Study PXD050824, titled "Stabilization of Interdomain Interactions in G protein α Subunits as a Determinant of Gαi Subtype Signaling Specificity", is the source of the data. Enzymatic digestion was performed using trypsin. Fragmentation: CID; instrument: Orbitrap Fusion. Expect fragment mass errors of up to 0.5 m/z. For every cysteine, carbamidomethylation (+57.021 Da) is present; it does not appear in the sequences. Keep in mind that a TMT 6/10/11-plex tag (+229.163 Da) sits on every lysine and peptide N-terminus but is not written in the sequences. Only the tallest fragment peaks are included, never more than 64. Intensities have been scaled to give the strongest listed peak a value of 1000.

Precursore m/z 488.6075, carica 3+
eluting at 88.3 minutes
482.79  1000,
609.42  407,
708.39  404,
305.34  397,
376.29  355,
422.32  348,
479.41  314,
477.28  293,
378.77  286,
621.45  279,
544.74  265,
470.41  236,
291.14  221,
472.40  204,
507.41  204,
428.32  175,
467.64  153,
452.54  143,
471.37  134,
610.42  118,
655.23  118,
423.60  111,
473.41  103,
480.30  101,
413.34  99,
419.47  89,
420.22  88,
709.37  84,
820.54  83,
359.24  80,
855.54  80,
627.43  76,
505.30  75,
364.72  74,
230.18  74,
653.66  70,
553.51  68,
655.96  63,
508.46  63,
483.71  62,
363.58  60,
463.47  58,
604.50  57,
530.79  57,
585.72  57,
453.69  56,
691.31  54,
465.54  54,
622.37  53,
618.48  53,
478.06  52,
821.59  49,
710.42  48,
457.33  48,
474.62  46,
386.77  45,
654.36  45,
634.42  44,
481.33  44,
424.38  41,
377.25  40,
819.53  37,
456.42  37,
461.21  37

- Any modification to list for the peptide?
  The answer is no.

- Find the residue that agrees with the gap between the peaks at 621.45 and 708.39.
  The residue matching the gap of 86.94 is serine (S), residue mass 87.03.

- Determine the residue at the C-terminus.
  Lysine, K.

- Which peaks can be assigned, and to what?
  y1: 376.29
y2: 507.41
y3: 621.45
y4: 708.39
y5: 855.54
y5^2+: 428.32
y7^2+: 553.51
b1: 359.24
b2: 472.40
b3: 609.42
b3^2+: 305.34
b4^2+: 378.77
b5^2+: 422.32
b6^2+: 479.41
y5-H2O^2+: 419.47
b5-H2O^2+: 413.34
b6-H2O^2+: 470.41
prec-H2O^3+: 482.79
y1 iso1: 377.25
y2 iso1: 508.46
b3 iso1: 610.42
y3 iso1: 622.37
y4 iso1: 709.37

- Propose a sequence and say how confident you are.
  1) ELHFSNMK - almost certain

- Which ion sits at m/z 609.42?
  The signal at m/z 609.42 is annotated b3: the first 3 residues (ELH), charge 1+.

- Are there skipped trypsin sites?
  No site was missed.